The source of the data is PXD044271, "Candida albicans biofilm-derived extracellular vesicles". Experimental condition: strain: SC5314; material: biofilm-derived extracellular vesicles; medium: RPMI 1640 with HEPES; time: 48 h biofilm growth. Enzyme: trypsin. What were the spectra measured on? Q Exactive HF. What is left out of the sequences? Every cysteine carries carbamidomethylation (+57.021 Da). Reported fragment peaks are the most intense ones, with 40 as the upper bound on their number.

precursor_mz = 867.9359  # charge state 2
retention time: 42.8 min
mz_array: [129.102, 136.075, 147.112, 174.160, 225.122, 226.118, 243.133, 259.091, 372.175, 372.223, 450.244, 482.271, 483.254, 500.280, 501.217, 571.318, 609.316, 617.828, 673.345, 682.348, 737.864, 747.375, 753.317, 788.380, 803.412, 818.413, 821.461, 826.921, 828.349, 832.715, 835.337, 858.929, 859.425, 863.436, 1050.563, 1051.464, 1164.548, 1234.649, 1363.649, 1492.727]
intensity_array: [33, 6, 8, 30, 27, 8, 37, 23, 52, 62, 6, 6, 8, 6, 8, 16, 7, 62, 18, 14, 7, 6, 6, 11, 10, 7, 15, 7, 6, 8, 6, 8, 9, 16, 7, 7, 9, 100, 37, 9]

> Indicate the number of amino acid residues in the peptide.
15 amino acid residues.

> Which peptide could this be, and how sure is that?
- [Acetyl]-SIEEPSTQHIAQPQK, almost certain

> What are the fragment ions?
- 147.112: y1 +K
- 372.223: y3 +PQ
- 500.280: y4 +Q
- 571.318: y5 +A
- 821.461: y7 +HI
- 1050.563: y9 +TQ
- 1234.649: y11 +PS
- 617.828: y11(2+)
- 682.348: y12(2+) +E
- 1492.727: y13 +E
- 803.412: y14(2+) +I
- 243.133: b2 +[Acetyl]-SI
- 372.175: b3 +E
- 501.217: b4 +E
- 1051.464: b9
- 1164.548: b10 +I
- 1363.649: b12 +AQ
- 129.102: y1-H2O
- 482.271: y4-H2O
- 483.254: y4-NH3
- 609.316: y11-NH3(2+)
- 673.345: y12-H2O(2+)
- 737.864: y13-H2O(2+)
- 225.122: b2-H2O
- 858.929: precursor-H2O(2+)
- 859.425: precursor-NH3(2+)
- 226.118: internal-QP
- 259.091: internal-EE
- 450.244: internal-QHIA